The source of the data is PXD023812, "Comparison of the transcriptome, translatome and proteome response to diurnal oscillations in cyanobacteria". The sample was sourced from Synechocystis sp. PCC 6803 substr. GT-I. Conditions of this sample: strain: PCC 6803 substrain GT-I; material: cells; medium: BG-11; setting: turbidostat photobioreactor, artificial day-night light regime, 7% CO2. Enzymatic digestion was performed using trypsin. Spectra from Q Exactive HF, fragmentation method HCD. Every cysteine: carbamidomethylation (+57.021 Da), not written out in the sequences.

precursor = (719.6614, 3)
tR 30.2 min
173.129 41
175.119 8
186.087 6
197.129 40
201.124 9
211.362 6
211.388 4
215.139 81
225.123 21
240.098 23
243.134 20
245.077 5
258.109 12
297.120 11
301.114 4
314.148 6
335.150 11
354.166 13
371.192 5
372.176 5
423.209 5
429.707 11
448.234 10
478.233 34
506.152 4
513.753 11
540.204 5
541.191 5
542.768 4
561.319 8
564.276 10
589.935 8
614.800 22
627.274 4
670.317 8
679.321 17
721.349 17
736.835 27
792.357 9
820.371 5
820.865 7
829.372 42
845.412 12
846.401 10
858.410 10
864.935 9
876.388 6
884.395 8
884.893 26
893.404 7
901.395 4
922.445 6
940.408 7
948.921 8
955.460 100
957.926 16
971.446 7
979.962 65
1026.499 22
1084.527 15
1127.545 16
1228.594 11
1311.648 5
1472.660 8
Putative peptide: EIEQGQDETTAPHCLICR (confidence 99%)
Modifications: only the fixed ones
Elemental formula: C87H141N27O33S2
Monoisotopic mass: 2155.9627 Da
Error: -0.1 ppm
Protein match: Probable guanosine-3',5'-bis(diphosphate) 3'-pyrophosphohydrolase (spoT, P74007)
Species: Synechocystis sp.
Labelled peaks:
175.119 → y1 +R
335.150 → y2 +C
448.234 → y3 +I
561.319 → y4 +L
721.349 → y5 +C
858.410 → y6 +H
429.707 → y6++
955.460 → y7 +P
478.233 → y7++
1026.499 → y8 +A
513.753 → y8++
1127.545 → y9 +T
564.276 → y9++
1228.594 → y10 +T
614.800 → y10++
679.321 → y11++ +E
1472.660 → y12 +D
736.835 → y12++
829.372 → y14++ +GQ
893.404 → y15++ +Q
957.926 → y16++ +E
243.134 → b2 +EI
372.176 → b3 +E
670.317 → y11-H2O++
792.357 → y13-NH3++
820.371 → y14-H2O++
820.865 → y14-NH3++
884.395 → y15-H2O++
884.893 → y15-NH3++
948.921 → y16-H2O++
225.123 → b2-H2O
354.166 → b3-H2O
215.139 → a2
186.087 → int QG
240.098 → int EQ-H2O
245.077 → int DE
258.109 → int EQ
301.114 → int GQD
314.148 → int QGQ
371.192 → int IEQ